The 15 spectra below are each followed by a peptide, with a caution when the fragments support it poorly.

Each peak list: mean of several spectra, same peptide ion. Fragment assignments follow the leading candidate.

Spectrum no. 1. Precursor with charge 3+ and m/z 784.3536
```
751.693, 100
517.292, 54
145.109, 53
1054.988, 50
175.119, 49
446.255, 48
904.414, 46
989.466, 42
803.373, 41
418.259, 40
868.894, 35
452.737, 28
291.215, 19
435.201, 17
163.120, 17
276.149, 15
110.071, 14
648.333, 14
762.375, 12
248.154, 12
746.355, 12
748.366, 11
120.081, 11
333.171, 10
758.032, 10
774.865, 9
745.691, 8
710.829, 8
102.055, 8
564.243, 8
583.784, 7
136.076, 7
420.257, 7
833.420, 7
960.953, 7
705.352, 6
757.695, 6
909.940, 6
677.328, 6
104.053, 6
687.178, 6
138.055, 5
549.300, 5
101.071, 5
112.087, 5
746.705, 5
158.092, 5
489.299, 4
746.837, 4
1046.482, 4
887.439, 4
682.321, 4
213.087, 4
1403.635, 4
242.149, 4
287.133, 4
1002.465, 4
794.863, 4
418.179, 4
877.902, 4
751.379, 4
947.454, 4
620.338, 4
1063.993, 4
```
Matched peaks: 175.119 [y1], 435.201 [y3], 564.243 [y4], 677.328 [y5], 748.366 [y6], 452.737 [y7++], 583.784 [y9++], 276.149 [b1], 333.171 [b2], 446.255 [b3], 517.292 [b4], 648.333 [b5], 705.352 [b6], 762.375 [b7], 947.454 [b10], 158.092 [y1-NH3], 287.133 [y2-NH3], 418.179 [y3-NH3], 887.439 [y7-NH3], 1002.465 [y8-NH3], 682.321 [y12-H3PO4++], 710.829 [y13-H3PO4++], 746.355 [y14-H3PO4++], 774.865 [y15-H3PO4++], 803.373 [y16-H3PO4++], 868.894 [y17-H3PO4++], 904.414 [y18-H3PO4++], 960.953 [y19-H3PO4++], 989.466 [y20-H3PO4++], 909.940 [b18-H3PO4++], 248.154 [a1], 418.259 [a3], 489.299 [a4], 620.338 [a5], 751.693 [precursor-H3PO4+++], 242.149 [int GLA], 102.055 [immonium E], 104.053 [immonium M], 112.087 [immonium R-NH3], 120.081 [immonium F], 145.109 [tag ion]
Interpretation: [+144.1021]-MGLAMGGAGGAS[+79.9663]FDRAIEMER (99%)

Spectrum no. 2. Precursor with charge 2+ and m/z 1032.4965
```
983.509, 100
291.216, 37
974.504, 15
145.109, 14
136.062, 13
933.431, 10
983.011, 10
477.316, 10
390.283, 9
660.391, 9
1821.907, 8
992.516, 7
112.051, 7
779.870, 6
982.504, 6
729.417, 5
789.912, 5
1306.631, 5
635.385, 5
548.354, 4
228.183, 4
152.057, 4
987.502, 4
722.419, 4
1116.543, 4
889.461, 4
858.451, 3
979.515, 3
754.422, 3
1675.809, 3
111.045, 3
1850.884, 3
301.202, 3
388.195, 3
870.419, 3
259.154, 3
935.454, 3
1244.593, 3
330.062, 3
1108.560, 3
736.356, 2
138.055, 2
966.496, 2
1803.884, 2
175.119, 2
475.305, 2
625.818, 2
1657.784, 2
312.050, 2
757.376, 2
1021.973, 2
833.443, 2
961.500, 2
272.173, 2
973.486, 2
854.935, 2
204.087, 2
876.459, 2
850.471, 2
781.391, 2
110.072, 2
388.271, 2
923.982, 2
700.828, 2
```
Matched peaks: 291.216 [y1], 390.283 [y2], 477.316 [y3], 548.354 [y4], 635.385 [y5], 722.419 [y6], 850.471 [y7], 979.515 [y8], 1108.560 [y9], 259.154 [b1], 388.195 [b2], 660.391 [b3], 833.443 [y7-NH3], 961.500 [y8-H2O], 1306.631 [y11-H3PO4], 789.912 [y12-H3PO4++], 729.417 [b4-H3PO4], 858.451 [b5-H3PO4], 987.502 [b6-H3PO4], 1116.543 [b7-H3PO4], 1244.593 [b8-H3PO4], 1675.809 [b13-H3PO4], 983.509 [precursor-H3PO4++], 145.109 [tag ion]
Interpretation: [+144.1021]-NEK[+144.1021]S[+79.9663]EEEQSSASVK[+144.1021] (99%)

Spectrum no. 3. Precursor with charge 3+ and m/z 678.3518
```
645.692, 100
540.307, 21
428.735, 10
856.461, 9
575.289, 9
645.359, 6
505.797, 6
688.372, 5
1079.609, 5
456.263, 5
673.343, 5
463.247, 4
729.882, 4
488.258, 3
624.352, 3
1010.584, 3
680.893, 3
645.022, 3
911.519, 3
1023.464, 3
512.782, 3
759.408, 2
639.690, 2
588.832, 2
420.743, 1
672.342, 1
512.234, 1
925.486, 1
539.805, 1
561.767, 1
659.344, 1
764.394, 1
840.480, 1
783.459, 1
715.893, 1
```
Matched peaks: 488.258 [y5], 575.289 [y6], 688.372 [y7], 759.408 [y8], 856.461 [y9], 428.735 [y9++], 1023.464 [y10], 512.234 [y10++], 561.767 [y11++], 783.459 [b7], 840.480 [b8], 420.743 [b8++], 911.519 [b9], 456.263 [b9++], 1010.584 [b10], 505.797 [b10++], 673.343 [b13++], 729.882 [b14++], 925.486 [y10-H3PO4], 463.247 [y10-H3PO4++], 512.782 [y11-H3PO4++], 1079.609 [b11-H3PO4], 540.307 [b11-H3PO4++], 588.832 [b12-H3PO4++], 624.352 [b13-H3PO4++], 680.893 [b14-H3PO4++], 764.394 [b15-H2O++], 645.692 [precursor-H3PO4+++], 672.342 [precursor-H2O+++]
Interpretation: [+144.1021]-RPAGGSLGAVS[+79.9663]PALSGGQAR (90%)

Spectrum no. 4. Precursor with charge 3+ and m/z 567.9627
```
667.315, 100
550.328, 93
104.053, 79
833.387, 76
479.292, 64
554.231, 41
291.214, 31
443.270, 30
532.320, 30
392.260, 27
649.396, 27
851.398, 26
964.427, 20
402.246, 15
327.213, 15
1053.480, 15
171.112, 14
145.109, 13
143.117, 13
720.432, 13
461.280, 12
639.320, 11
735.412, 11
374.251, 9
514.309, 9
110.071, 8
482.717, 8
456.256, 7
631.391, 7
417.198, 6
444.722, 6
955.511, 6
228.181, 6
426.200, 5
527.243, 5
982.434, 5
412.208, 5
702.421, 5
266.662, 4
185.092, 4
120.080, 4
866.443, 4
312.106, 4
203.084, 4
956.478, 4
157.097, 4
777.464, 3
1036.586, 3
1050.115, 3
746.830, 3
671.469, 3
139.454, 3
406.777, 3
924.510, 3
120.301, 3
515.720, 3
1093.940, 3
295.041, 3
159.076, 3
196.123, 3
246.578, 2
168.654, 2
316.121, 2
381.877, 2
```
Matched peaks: 291.214 [y1], 392.260 [y2], 479.292 [y3], 550.328 [y4], 649.396 [y5], 720.432 [y6], 312.106 [b1], 554.231 [b3], 667.315 [b4], 851.398 [b6], 982.434 [b7], 1053.480 [b8], 374.251 [y2-H2O], 461.280 [y3-H2O], 532.320 [y4-H2O], 266.662 [y4-H2O++], 631.391 [y5-H2O], 702.421 [y6-H2O], 327.213 [b2-H3PO4], 456.256 [b3-H3PO4], 833.387 [b6-H2O], 964.427 [b7-H2O], 639.320 [a4], 143.117 [int AV-CO], 157.097 [int PS-CO], 159.076 [int AS], 171.112 [int AV], 185.092 [int PS], 203.084 [int MA], 104.053 [immonium M], 145.109 [tag ion]
Interpretation: [+144.1021]-S[+79.9663]IELPSMAVASTK[+144.1021] (99%)

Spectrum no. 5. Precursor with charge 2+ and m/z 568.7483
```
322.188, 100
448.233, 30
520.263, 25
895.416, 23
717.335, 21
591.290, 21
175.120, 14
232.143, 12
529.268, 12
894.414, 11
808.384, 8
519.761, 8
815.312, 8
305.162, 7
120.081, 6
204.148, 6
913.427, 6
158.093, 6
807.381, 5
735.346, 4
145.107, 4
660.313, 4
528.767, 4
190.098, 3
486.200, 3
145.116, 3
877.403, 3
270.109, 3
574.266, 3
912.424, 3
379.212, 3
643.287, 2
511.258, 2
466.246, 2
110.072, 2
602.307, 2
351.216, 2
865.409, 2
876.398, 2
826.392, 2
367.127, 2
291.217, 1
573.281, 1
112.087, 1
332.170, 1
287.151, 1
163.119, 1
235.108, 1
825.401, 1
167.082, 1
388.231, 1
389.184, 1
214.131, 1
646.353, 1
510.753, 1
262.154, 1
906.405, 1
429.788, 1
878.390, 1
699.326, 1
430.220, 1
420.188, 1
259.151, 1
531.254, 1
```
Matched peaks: 175.120 [y1], 322.188 [y2], 591.290 [y5], 232.143 [b1], 379.212 [b2], 815.312 [b6], 158.093 [y1-NH3], 305.162 [y2-NH3], 420.188 [y3-NH3], 573.281 [y5-H2O], 574.266 [y5-NH3], 660.313 [y6-H3PO4], 807.381 [y7-H3PO4], 448.233 [b3-H3PO4], 602.307 [b5-H3PO4], 717.335 [b6-H3PO4], 204.148 [a1], 351.216 [a2], 519.761 [precursor-H3PO4++], 270.109 [int PGD], 112.087 [immonium R-NH3], 120.081 [immonium F], 145.107 [tag ion]
Interpretation: [+144.1021]-SFS[+79.9663]PGDFR (99%)

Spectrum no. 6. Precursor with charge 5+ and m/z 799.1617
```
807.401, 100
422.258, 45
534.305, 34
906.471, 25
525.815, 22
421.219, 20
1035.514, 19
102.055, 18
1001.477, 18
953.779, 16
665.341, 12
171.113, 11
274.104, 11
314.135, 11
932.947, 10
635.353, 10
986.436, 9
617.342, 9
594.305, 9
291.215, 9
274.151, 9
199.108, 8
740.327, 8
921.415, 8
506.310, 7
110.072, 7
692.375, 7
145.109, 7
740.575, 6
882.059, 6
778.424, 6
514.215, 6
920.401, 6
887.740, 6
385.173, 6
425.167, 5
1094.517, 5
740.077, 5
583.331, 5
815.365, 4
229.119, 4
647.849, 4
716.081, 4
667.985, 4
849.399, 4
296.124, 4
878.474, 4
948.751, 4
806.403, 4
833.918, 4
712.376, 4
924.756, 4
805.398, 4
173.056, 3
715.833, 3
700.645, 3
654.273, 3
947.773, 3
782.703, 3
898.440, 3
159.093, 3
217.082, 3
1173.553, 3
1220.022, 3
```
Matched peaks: 291.215 [y1], 422.258 [y2], 594.305 [y4], 665.341 [y5], 778.424 [y6], 525.815 [y7++], 583.331 [y8++], 647.849 [y9++], 712.376 [y10++], 833.918 [y12++], 898.440 [y13++], 700.645 [y15+++], 815.365 [y18+++], 882.059 [y20+++], 920.401 [y21+++], 986.436 [y23+++], 274.151 [b1], 421.219 [b2], 534.305 [b3], 635.353 [b4], 692.375 [b5], 807.401 [b6], 906.471 [b7], 1035.514 [b8], 932.947 [y14-H3PO4++], 1001.477 [y15-H3PO4++], 1094.517 [y16-H3PO4++], 1173.553 [y18-H3PO4++], 617.342 [b4-H2O], 506.310 [a3], 878.474 [a7], 171.113 [int PT-CO], 173.056 [int GD], 199.108 [int PT], 217.082 [int TD], 229.119 [int VE], 274.104 [int TGD], 296.124 [int PTD-H2O], 314.135 [int PTD], 385.173 [int PTDA], 514.215 [int PTDAE], 102.055 [immonium E], 110.072 [immonium H], 159.093 [immonium W], 145.109 [tag ion]
Interpretation: [+144.1021]-EFITGDVEPTDAESAWHS[+79.9663]ENEEEDK[+144.1021]LAGDMK[+144.1021] (95%)

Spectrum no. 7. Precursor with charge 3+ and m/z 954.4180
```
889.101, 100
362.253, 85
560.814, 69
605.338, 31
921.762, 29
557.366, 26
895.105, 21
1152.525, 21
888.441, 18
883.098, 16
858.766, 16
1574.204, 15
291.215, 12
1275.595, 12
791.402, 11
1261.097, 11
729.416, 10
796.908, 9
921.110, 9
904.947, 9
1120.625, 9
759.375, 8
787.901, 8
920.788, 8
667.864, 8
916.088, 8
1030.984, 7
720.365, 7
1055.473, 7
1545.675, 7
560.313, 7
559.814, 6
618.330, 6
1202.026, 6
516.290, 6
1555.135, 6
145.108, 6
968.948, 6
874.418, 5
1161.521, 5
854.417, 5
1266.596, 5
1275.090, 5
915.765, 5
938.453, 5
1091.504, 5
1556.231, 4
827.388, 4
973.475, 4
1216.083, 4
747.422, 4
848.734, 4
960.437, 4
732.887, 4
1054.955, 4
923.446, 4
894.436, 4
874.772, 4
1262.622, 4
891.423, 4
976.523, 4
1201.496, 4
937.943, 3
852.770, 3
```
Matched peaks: 291.215 [y1], 362.253 [y2], 605.338 [y5], 720.365 [y6], 791.402 [y7], 1120.625 [y9], 560.814 [y9++], 618.330 [y10++], 667.864 [y11++], 796.908 [y13++], 854.417 [y14++], 827.388 [b5], 787.901 [y13-H2O++], 968.948 [y16-H3PO4++], 557.366 [b3-H3PO4], 729.416 [b5-H3PO4], 921.762 [precursor-H3PO4+++], 516.290 [int DGK[+144.1021]A], 145.108 [tag ion]
Interpretation: [+144.1021]-K[+144.1021]GT[+79.9663]GDC[+57.0215]S[+79.9663]DEEVDGK[+144.1021]ADGADAK[+144.1021] (98%)

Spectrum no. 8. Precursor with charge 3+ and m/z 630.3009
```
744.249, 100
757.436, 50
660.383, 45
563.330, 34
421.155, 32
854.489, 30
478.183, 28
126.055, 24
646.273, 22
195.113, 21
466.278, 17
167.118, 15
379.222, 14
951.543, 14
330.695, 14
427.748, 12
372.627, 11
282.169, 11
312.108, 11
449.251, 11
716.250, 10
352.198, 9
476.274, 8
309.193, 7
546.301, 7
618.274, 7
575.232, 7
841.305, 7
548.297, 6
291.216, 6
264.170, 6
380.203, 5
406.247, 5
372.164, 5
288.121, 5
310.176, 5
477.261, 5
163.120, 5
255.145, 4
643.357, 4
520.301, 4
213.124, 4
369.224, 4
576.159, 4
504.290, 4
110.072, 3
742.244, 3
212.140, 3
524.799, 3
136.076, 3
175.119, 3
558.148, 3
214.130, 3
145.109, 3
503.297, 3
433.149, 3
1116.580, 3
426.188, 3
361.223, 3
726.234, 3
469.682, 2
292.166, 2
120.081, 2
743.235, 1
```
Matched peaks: 175.119 [y1], 369.224 [y3], 466.278 [y4], 563.330 [y5], 282.169 [y5++], 660.383 [y6], 330.695 [y6++], 757.436 [y7], 379.222 [y7++], 854.489 [y8], 427.748 [y8++], 951.543 [y9], 476.274 [y9++], 524.799 [y10++], 312.108 [b1], 576.159 [b3], 744.249 [b5], 841.305 [b6], 255.145 [y2-NH3], 352.198 [y3-NH3], 449.251 [y4-NH3], 546.301 [y5-NH3], 643.357 [y6-NH3], 478.183 [b3-H3PO4], 558.148 [b3-H2O], 575.232 [b4-H3PO4], 646.273 [b5-H3PO4], 726.234 [b5-H2O], 716.250 [a5], 167.118 [int PP-CO], 195.113 [int PP], 292.166 [int PPP], 433.149 [int PS[+79.9663]PA], 145.109 [tag ion]
Interpretation: [+144.1021]-S[+79.9663]PS[+79.9663]PAPPPPPPPPPPR (99%)

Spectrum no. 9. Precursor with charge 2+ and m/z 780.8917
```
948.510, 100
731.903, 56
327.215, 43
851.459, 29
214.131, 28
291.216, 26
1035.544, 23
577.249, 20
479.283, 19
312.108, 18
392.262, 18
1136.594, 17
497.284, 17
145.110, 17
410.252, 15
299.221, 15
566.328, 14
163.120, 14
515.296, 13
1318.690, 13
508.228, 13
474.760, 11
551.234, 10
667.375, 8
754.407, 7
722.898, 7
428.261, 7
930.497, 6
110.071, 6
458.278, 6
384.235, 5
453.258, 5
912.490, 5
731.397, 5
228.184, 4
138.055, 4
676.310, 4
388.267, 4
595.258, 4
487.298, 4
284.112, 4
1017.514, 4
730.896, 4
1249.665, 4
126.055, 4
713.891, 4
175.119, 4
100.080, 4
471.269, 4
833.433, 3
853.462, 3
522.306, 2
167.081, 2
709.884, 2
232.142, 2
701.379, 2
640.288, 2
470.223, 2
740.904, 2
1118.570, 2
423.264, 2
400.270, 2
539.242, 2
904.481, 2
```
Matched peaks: 291.216 [y1], 392.262 [y2], 566.328 [y4], 667.375 [y5], 754.407 [y6], 851.459 [y7], 948.510 [y8], 474.760 [y8++], 1035.544 [y9], 1136.594 [y10], 1249.665 [y11], 312.108 [b1], 930.497 [y8-H2O], 327.215 [b2-H3PO4], 428.261 [b3-H3PO4], 508.228 [b3-H2O], 515.296 [b4-H3PO4], 595.258 [b4-H2O], 284.112 [a1], 731.903 [precursor-H3PO4++], 470.223 [int PPSTS], 145.110 [tag ion]
Interpretation: [+144.1021]-S[+79.9663]ITSPPSTSSTK[+144.1021] (99%)

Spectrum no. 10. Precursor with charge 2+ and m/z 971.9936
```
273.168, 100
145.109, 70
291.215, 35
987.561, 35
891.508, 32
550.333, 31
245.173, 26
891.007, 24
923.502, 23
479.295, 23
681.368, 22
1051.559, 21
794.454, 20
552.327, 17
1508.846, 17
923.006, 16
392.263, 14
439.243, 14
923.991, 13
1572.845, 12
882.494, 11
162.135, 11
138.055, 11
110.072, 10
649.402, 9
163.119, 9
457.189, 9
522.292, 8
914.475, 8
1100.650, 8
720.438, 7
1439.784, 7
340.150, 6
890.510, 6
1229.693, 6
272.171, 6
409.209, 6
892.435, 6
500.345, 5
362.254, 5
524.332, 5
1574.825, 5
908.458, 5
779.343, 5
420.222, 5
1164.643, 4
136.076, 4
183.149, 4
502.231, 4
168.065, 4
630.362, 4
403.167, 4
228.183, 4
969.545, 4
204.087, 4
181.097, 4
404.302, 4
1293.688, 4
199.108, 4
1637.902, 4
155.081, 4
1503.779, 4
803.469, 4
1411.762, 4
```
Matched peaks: 291.215 [y1], 392.263 [y2], 479.295 [y3], 550.333 [y4], 649.402 [y5], 720.438 [y6], 1051.559 [y9], 1164.643 [y10], 1293.688 [y11], 273.168 [b1], 779.343 [b5], 892.435 [b6], 803.469 [y7-CH4SO], 890.510 [y8-CH4SO], 987.561 [y9-CH4SO], 1100.650 [y10-CH4SO], 1229.693 [y11-CH4SO], 1572.845 [y14-H3PO4], 439.243 [b3-H3PO4], 552.327 [b4-H3PO4], 681.368 [b5-H3PO4], 794.454 [b6-H3PO4], 891.508 [b7-H3PO4], 245.173 [a1], 923.006 [precursor-H3PO4++], 403.167 [int PSM[+15.9949]A], 502.231 [int PSM[+15.9949]AV], 145.109 [tag ion], 923.502 [precursor-H3PO4++ isotope], 923.991 [precursor-H3PO4++ 2nd isotope]
Interpretation: [+144.1021]-QPS[+79.9663]IELPSM[+15.9949]AVASTK[+144.1021] (99%)

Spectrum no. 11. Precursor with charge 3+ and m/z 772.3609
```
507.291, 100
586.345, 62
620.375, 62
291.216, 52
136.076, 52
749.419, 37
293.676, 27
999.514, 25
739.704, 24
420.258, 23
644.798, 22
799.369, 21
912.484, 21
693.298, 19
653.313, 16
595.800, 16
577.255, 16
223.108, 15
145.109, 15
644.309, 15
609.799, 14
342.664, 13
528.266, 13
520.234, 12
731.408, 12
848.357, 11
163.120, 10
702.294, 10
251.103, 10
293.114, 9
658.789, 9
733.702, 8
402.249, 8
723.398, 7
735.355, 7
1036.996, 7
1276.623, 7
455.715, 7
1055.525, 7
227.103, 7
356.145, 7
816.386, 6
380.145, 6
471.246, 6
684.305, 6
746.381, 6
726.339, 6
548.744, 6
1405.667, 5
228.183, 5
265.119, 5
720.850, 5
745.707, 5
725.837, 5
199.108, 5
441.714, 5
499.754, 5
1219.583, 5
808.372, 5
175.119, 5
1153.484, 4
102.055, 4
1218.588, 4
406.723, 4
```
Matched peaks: 291.216 [y1], 420.258 [y2], 507.291 [y3], 620.375 [y4], 749.419 [y5], 912.484 [y6], 999.514 [y7], 1276.623 [y10], 1405.667 [y11], 816.386 [y13++], 342.664 [b4++], 455.715 [b6++], 520.234 [b7++], 548.744 [b8++], 577.255 [b9++], 658.789 [b10++], 702.294 [b11++], 848.357 [b13++], 402.249 [y2-H2O], 731.408 [y5-H2O], 586.345 [b4-H3PO4], 293.676 [b4-H3PO4++], 406.723 [b6-H3PO4++], 471.246 [b7-H3PO4++], 499.754 [b8-H3PO4++], 1055.525 [b9-H3PO4], 528.266 [b9-H3PO4++], 1218.588 [b10-H3PO4], 609.799 [b10-H3PO4++], 653.313 [b11-H3PO4++], 693.298 [b11-H2O++], 799.369 [b13-H3PO4++], 739.704 [precursor-H3PO4+++], 199.108 [int PE-CO], 223.108 [int YS-CO], 227.103 [int PE], 251.103 [int YS], 265.119 [int YE-CO], 293.114 [int YE], 356.145 [int PEE], 380.145 [int SYE], 102.055 [immonium E], 136.076 [immonium Y], 145.109 [tag ion], 1219.583 [b10-H3PO4 isotope]
Interpretation: [+144.1021]-TTRT[+79.9663]PEEGGYSYEISEK[+144.1021] (70%) or [+144.1021]-T[+79.9663]TRTPEEGGYSYEISEK[+144.1021] (15%) or [+144.1021]-TT[+79.9663]RTPEEGGYSYEISEK[+144.1021] (10%)
Same sequence; the site is what is uncertain.

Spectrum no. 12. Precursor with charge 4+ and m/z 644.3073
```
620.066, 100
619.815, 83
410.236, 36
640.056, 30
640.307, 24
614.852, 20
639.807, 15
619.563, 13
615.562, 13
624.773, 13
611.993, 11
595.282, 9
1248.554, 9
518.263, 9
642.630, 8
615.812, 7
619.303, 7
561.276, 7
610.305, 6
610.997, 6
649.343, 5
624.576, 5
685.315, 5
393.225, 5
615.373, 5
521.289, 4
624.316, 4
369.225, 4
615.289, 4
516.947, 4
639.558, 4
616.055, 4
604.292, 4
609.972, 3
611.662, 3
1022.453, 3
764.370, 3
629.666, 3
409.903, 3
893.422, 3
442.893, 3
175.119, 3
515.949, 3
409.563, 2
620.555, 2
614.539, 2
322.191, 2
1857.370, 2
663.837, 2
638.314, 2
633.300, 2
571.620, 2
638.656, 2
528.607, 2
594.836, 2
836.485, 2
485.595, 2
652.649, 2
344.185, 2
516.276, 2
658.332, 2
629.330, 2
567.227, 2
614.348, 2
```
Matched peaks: 175.119 [y1], 322.191 [y2], 393.225 [y3], 521.289 [y4], 649.343 [y5], 764.370 [y6], 893.422 [y7], 1022.453 [y8], 1248.554 [y10], 624.773 [y10++], 344.185 [b4++], 663.837 [b8++], 442.893 [b8+++], 518.263 [b10+++], 561.276 [b11+++], 604.292 [b12+++], 642.630 [b13+++], 685.315 [b14+++], 614.852 [b8-H3PO4++], 619.815 [precursor-H3PO4++++], 639.807 [precursor-H2O++++], 640.056 [precursor-NH3++++], 620.066 [precursor-H3PO4++++ isotope], 640.307 [precursor-NH3++++ isotope]
Interpretation: [+144.1021]-ERQESLK[+144.1021]S[+79.9663]PEEEDQQAFR (90%) or [+144.1021]-ERQES[+79.9663]LK[+144.1021]SPEEEDQQAFR (10%)
Same sequence; the site is what is uncertain.

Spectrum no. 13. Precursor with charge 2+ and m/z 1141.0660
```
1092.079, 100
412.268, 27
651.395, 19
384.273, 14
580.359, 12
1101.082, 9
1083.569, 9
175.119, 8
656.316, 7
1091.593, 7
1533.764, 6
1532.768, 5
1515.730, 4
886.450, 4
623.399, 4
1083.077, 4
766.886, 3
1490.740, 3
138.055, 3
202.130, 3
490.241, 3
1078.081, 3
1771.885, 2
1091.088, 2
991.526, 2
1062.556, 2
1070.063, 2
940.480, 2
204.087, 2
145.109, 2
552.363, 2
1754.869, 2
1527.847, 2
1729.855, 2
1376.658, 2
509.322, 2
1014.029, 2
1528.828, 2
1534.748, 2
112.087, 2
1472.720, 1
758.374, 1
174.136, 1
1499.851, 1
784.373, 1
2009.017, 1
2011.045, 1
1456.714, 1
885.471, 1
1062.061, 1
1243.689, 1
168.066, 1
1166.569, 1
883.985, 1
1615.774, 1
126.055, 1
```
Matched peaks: 175.119 [y1], 490.241 [y3], 202.130 [b1], 412.268 [b3], 509.322 [b4], 580.359 [b5], 651.395 [b6], 1243.689 [b12], 1527.847 [b14], 656.316 [y5-H3PO4], 784.373 [y6-H3PO4], 940.480 [y7-H3PO4], 1166.569 [y9-H3PO4], 1532.768 [y13-H3PO4], 766.886 [y13-H3PO4++], 1771.885 [y16-H3PO4], 886.450 [y16-H3PO4++], 991.526 [y18-H3PO4++], 174.136 [a1], 384.273 [a3], 552.363 [a5], 623.399 [a6], 1499.851 [a14], 1092.079 [precursor-H3PO4++], 112.087 [immonium R-NH3], 145.109 [tag ion], 1528.828 [b14 isotope], 1533.764 [y13-H3PO4 isotope], 1534.748 [y13-H3PO4 2nd isotope]
Interpretation: [+144.1021]-GPLPAAPPTAPERQPS[+79.9663]WER (99%)

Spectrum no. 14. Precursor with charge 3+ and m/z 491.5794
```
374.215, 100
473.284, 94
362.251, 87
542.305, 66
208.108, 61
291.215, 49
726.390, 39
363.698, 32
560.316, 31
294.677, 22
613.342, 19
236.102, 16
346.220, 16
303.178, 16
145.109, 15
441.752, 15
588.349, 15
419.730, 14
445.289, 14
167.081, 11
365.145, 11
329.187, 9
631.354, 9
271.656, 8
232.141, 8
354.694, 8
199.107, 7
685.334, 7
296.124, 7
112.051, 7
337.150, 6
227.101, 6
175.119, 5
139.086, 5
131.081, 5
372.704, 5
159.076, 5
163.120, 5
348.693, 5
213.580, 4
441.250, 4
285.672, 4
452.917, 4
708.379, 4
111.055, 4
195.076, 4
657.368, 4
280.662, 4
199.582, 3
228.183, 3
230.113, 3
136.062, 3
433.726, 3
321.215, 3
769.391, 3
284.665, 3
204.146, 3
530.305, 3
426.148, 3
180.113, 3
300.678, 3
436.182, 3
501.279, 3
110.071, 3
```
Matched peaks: 291.215 [y1], 362.251 [y2], 588.349 [y4], 294.677 [y4++], 232.141 [b1], 303.178 [b2], 374.215 [b3], 473.284 [b4], 560.316 [b5], 631.354 [b6], 285.672 [y4-H2O++], 657.368 [y5-H3PO4], 329.187 [y5-H3PO4++], 372.704 [y6-H3PO4++], 542.305 [b5-H2O], 613.342 [b6-H2O], 204.146 [a1], 346.220 [a3], 445.289 [a4], 131.081 [int SA-CO], 159.076 [int SA], 199.107 [int PE-CO], 227.101 [int PE], 145.109 [tag ion]
Interpretation: [+144.1021]-SAAVSASS[+79.9663]PEAK[+144.1021] (95%)

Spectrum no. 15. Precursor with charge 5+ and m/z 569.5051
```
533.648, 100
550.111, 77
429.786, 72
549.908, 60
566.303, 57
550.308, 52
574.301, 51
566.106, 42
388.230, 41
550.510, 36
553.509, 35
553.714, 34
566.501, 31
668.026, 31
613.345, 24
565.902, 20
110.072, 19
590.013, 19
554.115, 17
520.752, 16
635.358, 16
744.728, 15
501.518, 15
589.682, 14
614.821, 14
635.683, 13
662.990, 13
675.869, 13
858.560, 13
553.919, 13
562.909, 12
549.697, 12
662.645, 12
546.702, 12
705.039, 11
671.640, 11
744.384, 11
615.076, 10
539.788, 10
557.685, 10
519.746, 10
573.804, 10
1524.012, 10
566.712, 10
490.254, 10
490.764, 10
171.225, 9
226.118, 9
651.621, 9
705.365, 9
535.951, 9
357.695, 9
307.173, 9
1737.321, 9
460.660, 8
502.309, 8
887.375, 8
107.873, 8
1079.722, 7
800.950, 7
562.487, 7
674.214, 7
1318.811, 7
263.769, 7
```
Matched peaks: 858.560 [y5], 429.786 [y5++], 533.648 [y11+++], 668.026 [y14+++], 744.384 [y16+++], 388.230 [b3], 613.345 [b5], 490.254 [b8++], 539.788 [b9++], 662.645 [b16+++], 574.301 [b10-H3PO4++], 549.908 [precursor-H3PO4^5], 565.902 [precursor-H2O^5], 566.106 [precursor-NH3^5], 110.072 [immonium H], 490.764 [b8++ isotope], 550.111 [precursor-H3PO4^5 isotope], 550.308 [precursor-H3PO4^5 2nd isotope], 550.510 [precursor-H3PO4^5 3rd isotope], 566.303 [precursor-NH3^5 isotope], 566.501 [precursor-NH3^5 2nd isotope], 662.990 [b16+++ isotope], 744.728 [y16+++ isotope]
Interpretation: [+144.1021]-ATAPQTQHVS[+79.9663]PMRQVEPPTK[+144.1021]K[+144.1021] (90%)

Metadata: Species sampled: Mus musculus. Fragmented using HCD.